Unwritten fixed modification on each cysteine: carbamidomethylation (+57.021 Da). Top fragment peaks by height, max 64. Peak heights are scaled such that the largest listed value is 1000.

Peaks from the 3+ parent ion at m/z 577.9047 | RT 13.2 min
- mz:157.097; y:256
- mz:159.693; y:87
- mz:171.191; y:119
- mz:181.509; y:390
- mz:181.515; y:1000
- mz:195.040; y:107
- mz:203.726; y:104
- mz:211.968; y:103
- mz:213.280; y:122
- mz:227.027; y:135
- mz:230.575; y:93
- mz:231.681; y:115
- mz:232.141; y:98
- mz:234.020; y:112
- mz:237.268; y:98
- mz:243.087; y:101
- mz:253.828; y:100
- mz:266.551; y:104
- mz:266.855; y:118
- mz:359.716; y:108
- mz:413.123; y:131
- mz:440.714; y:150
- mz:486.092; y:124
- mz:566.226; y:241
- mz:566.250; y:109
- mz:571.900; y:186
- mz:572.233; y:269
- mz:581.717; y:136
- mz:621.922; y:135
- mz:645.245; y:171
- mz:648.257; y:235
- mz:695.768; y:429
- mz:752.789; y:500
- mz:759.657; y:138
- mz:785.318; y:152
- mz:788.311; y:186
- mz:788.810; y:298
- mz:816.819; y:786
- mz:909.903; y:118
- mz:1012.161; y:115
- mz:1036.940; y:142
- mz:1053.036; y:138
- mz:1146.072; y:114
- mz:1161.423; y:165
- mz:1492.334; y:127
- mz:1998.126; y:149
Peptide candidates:
#1 VGANTQCESHGDDEGR, 99%
Elemental formula: C65H102N24O30S
Precursor mass error: +0.5 ppm
Bonds covered: 9 of 15
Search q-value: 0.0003
Source protein: Uncharacterized protein (CHLRE_01g020650v5, A0A2K3E639)
Position in protein: 25-40
Protein's organism: Chlamydomonas reinhardtii
Order not shown by the fragments: C7-S9, G11-E14, G15-R16
Interpreted peaks:
mz,ion
232.141,y2+
648.257,y6+
785.318,y7+
1161.423,y10+
645.245,y11++
695.768,y12++
752.789,y13++
788.311,y14++
816.819,y15++
157.097,b2+
571.900,prec-H2O+++
572.233,prec-NH3+++
788.810,y14++ iso1

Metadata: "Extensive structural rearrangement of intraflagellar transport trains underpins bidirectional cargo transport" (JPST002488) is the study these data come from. The origin of the sample is Chlamydomonas reinhardtii. The sample: strain: CC-4422 (dhc1b-3, mt+); genotype: dhc1b-3 temperature-sensitive dynein-2 heavy chain mutant; material: cilia; treatment: 34 °C for 10 hours, in situ DSSO cross-linking; medium: Tris-acetate-phosphate (TAP); extract: DSSO cross-linked peptides, size exclusion chromatography fraction; fraction: SEC B12. The protein sample was treated with trypsin for digestion. Data acquired on Orbitrap Eclipse.